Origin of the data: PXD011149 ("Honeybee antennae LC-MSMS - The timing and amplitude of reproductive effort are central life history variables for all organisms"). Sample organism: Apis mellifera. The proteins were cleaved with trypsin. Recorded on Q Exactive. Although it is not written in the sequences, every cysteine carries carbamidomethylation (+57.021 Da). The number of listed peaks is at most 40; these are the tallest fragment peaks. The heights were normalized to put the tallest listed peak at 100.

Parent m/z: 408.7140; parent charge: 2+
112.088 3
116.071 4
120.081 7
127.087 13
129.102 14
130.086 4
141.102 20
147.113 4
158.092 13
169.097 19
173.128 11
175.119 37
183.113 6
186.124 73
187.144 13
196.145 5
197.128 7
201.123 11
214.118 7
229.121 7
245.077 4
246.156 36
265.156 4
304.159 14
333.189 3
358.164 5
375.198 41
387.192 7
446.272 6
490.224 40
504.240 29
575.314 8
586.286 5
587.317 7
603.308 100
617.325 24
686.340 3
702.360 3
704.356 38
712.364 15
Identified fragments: y1 = 175.119, y2 = 246.156, y3 = 375.198, y4 = 490.224, y5 = 603.308, b2 = 214.118, y1-NH3 = 158.092, y5-NH3 = 586.286, a2 = 186.124, int. DE = 245.077, immonium R-NH3 = 112.088
Possible identities: {"NVLDEAR": "99%"}
PTMs: none; Elemental formula: C33H57N11O13; Explained intensity: 54%; Bond coverage: 5 of 6; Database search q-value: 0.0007